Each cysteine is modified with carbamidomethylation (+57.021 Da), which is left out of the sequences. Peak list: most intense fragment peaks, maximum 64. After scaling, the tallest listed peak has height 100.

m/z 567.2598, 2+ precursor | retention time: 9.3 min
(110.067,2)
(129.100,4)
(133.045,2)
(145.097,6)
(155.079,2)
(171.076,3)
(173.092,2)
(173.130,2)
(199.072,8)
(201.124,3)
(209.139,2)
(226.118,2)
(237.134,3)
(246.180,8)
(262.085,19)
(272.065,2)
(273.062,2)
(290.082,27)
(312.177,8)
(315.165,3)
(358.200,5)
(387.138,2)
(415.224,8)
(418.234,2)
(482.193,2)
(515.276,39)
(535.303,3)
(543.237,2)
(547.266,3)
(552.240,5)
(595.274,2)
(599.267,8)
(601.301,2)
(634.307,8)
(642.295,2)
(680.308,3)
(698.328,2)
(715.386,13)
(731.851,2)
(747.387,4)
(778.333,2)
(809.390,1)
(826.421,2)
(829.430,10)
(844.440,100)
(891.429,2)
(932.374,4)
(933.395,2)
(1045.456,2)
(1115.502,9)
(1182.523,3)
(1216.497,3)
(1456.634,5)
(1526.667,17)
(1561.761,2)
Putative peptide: CEPLSEGDVK (almost certain)
Mass error: -1.8 ppm
Share of listed intensity explained: 49%
Order not fixed by the main ion series: C1-E2, G7-D8, V9-K10
Peak annotations:
ion	m/z
y2	246.180
y4	418.234
y5	547.266
y6	634.307
y7	747.387
y8	844.440
b2	290.082
b3	387.138
y8-H2O	826.421
b2-H2O	272.065
a1	133.045
a2	262.085
internal LS-CO	173.130
internal LS	201.124
internal PLSEGD	599.267

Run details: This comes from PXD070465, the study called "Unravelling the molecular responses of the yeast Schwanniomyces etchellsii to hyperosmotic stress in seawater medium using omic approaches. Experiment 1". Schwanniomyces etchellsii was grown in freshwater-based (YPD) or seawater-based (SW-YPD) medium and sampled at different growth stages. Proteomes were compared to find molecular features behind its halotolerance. The sample: organism: Schwanniomyces etchellsii; strain: CECT 11406; material: yeast cells. For digestion, trypsin was used. MS/MS acquired on TripleTOF 6600+.